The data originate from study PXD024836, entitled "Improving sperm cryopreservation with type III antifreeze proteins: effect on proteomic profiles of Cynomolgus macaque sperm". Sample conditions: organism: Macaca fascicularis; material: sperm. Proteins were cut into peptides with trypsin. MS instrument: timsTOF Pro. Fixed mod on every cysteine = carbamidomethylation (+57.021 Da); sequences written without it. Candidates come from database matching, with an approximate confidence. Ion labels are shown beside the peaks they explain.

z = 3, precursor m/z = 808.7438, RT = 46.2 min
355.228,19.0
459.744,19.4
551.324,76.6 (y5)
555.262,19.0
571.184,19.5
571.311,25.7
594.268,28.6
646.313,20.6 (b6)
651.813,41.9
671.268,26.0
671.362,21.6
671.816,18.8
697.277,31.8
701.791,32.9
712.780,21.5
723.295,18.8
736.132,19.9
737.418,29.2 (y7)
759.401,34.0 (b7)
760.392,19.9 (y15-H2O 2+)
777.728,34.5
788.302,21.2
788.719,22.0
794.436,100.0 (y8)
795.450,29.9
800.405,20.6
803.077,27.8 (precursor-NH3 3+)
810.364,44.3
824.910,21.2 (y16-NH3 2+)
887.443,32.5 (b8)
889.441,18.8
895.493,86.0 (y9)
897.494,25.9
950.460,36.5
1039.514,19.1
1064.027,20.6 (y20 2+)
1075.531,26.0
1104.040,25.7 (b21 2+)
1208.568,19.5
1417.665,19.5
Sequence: LPSGQYLQGEEVDLTGSVPVHAK, 90%
Chemical formula: C107H170N28O36; Calculated mass: 2423.2333 Da; Mass error: -9.8 ppm; Cleavages seen: 9 of 22; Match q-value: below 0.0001; Measured neutral mass: 2423.210 Da; Residues whose order the peaks leave open: L1-S3, G4-Y6, G9-L14, S17-V18, P19-H21, A22-K23